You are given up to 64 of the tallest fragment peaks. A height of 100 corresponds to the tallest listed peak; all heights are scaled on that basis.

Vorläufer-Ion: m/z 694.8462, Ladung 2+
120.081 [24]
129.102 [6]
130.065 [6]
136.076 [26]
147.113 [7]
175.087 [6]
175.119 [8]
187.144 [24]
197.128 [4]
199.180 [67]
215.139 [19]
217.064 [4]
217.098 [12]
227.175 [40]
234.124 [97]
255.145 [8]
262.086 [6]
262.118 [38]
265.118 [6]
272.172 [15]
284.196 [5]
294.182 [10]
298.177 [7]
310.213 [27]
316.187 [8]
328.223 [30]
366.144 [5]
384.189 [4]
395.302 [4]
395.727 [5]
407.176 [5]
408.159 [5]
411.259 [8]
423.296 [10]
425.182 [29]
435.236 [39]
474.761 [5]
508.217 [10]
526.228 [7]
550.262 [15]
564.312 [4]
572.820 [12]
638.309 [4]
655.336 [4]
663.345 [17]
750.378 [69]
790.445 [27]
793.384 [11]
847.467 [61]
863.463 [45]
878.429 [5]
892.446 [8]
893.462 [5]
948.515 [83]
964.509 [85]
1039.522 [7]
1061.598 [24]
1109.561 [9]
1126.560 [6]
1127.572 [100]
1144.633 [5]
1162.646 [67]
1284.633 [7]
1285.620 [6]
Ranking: {"NFYTLSIDYPR": 0.99}
Matched intensity: 53%
Cleavages seen: 9 of 10
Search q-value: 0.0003
Measured neutral mass: 1387.678 Da
Stretches of unproven order: N1-F2
What each peak is:
120.081 [24] (immonium F)
129.102 [6] (?)
130.065 [6] (?)
136.076 [26] (immonium Y)
147.113 [7] (?)
175.087 [6] (?)
175.119 [8] (y1)
187.144 [24] (internal-TL-CO)
197.128 [4] (internal-TL-H2O)
199.180 [67] (?)
215.139 [19] (internal-TL)
217.064 [4] (?)
217.098 [12] (?)
227.175 [40] (?)
234.124 [97] (a2)
255.145 [8] (y2-NH3)
262.086 [6] (?)
262.118 [38] (b2)
265.118 [6] (internal-YT)
272.172 [15] (y2)
284.196 [5] (?)
294.182 [10] (?)
298.177 [7] (?)
310.213 [27] (?)
316.187 [8] (?)
328.223 [30] (?)
366.144 [5] (?)
384.189 [4] (?)
395.302 [4] (?)
395.727 [5] (?)
407.176 [5] (b3-H2O)
408.159 [5] (b3-NH3)
411.259 [8] (?)
423.296 [10] (?)
425.182 [29] (b3)
435.236 [39] (y3)
474.761 [5] (?)
508.217 [10] (b4-H2O)
526.228 [7] (b4)
550.262 [15] (y4)
564.312 [4] (?)
572.820 [12] (?)
638.309 [4] (?)
655.336 [4] (?)
663.345 [17] (y5)
750.378 [69] (y6)
790.445 [27] (?)
793.384 [11] (?)
847.467 [61] (?)
863.463 [45] (y7)
878.429 [5] (?)
892.446 [8] (?)
893.462 [5] (?)
948.515 [83] (?)
964.509 [85] (y8)
1039.522 [7] (?)
1061.598 [24] (?)
1109.561 [9] (y9-H2O)
1126.560 [6] (?)
1127.572 [100] (y9)
1144.633 [5] (?)
1162.646 [67] (?)
1284.633 [7] (?)
1285.620 [6] (?)

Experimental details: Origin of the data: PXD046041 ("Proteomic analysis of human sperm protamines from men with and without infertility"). In terms of species, the sample is from Homo sapiens. Conditions of this sample: material: sperm; extract: acid-extracted protamines, gel bands of protamine 1 and 2. Enzyme: trypsin. MS used: Orbitrap Fusion Lumos.